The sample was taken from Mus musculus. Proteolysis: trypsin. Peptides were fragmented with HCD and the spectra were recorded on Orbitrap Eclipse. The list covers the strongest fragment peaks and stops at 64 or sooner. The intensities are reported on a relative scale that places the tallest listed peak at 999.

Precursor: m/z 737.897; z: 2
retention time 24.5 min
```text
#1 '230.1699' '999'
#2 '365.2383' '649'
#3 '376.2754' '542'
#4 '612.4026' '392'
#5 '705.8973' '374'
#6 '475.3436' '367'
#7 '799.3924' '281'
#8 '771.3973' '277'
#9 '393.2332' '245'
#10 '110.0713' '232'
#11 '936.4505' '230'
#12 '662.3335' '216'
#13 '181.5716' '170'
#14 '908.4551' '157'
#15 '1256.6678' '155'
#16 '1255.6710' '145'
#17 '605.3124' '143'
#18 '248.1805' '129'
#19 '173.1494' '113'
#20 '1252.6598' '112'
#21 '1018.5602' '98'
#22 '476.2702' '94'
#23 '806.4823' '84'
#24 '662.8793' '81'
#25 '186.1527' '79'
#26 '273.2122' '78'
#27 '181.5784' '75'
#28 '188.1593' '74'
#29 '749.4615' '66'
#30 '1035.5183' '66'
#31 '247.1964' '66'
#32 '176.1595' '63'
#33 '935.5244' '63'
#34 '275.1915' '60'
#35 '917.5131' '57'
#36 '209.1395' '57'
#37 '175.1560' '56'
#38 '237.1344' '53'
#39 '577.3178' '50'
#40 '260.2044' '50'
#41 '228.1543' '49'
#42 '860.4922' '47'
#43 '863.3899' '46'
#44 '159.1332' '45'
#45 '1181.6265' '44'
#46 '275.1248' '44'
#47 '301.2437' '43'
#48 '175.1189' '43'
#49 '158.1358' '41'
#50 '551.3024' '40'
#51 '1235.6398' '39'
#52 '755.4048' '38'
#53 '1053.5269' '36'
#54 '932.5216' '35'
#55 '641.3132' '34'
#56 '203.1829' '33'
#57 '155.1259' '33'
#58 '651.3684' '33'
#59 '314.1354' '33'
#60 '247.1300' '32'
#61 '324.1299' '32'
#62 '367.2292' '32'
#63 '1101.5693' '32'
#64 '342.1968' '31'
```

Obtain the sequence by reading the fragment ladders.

The precursor ion (m/z 737.897, charge 2+) has a neutral mass of 1473.779 Da.

The y ions, taken from the C-terminus, build up from water plus a proton (19.018):
y1 376.2754: +357.2576 = K(+229.16)
y2 475.3436: +99.0682 = V
y3 612.4026: +137.0590 = H
y4 749.4615: +137.0589 = H
y5 806.4823: +57.0208 = G
y6 935.5244: +129.0421 = E
Going from the last y ion to the whole peptide (MH+): 539.26 = a gap consistent with M(+15.99) + Y, after taking off the terminal +229.16

Starting from a proton (1.007), the b series reads from the N-terminus:
b1 393.2332: +392.2259 = Y with the terminal +229.16
b ion 863.3899: +470.1567 = a gap (residues unknown)
MH+ minus water minus the last b ion: 593.39 = a gap (residues unknown)

b 393.2332 plus y 935.5244 differs from the neutral mass plus two protons by 147.04 = M(+15.99)

We match the spectrum to (+229.16)-YM(+15.99)EGHHVK(+229.16), calculated mass 1473.780 Da.

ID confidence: almost certain, 99%
Fragment annotation:
376.2754: y1
475.3436: y2
612.4026: y3
749.4615: y4
806.4823: y5
935.5244: y6
393.2332: b1
863.3899: b5
917.5131: y6-H2O
1018.5602: y7-CH4SO
476.2702: b2-CH4SO
605.3124: b3-CH4SO
662.3335: b4-CH4SO
799.3924: b5-CH4SO
936.4505: b6-CH4SO
1035.5183: b7-CH4SO
365.2383: a1
641.3132: a3
705.8973: prec-CH4SO²⁺
324.1299: internal EGH
110.0713: imm. H
230.1699: whole tag